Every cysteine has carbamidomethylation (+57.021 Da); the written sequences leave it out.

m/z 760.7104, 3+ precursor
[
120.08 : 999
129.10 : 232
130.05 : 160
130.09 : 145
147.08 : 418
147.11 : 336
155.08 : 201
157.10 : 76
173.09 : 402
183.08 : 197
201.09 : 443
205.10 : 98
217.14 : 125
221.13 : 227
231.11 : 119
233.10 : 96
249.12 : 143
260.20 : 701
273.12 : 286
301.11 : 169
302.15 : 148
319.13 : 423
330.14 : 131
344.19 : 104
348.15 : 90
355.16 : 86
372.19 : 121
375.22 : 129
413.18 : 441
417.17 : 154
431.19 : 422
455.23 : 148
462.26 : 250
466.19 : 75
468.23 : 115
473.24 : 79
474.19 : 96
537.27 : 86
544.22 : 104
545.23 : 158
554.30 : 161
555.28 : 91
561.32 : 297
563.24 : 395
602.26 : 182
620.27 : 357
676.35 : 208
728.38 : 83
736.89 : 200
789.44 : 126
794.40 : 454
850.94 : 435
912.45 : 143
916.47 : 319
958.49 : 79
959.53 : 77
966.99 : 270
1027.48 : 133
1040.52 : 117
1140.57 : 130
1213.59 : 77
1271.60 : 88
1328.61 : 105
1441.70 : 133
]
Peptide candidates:
1) EAFTMIDQNRDGLIDVSDLK: 0.99
PTMs: none
Error: -0.4 ppm
Explained intensity: 57%
Cleavages seen: 13 of 19
Protein: EF-hand domain-containing protein (DPMN_165313, A0A9D4EWM5)
Protein positions: 29-48
Peak assignments: {"y1": 147.11, "y2": 260.20, "y3": 375.22, "y4": 462.26, "y5": 561.32, "y6": 676.35, "y7": 789.44, "y13²⁺": 736.89, "y14²⁺": 794.40, "y15²⁺": 850.94, "y16²⁺": 916.47, "y17²⁺": 966.99, "y18²⁺": 1040.52, "b2": 201.09, "b3": 348.15, "y1-H2O": 129.10, "y1-NH3": 130.09, "y13-NH3²⁺": 728.38, "b2-H2O": 183.08, "b3-H2O": 330.14, "b4-H2O": 431.19, "a2": 173.09, "precursor²⁺": 1140.57, "internal TM-CO": 205.10, "internal FT-CO": 221.13, "internal FT-H2O": 231.11, "internal TM": 233.10, "internal FT": 249.12, "F immonium": 120.08}

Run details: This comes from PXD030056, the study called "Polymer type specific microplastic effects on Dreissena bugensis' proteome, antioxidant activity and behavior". Sampled organism(s): Dreissena rostriformis bugensis. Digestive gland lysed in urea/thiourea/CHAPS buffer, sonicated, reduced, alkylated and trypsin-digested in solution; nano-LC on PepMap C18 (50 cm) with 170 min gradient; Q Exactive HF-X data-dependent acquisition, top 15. The digest was prepared with trypsin. Measurements were performed with Q Exactive HF-X as the instrument.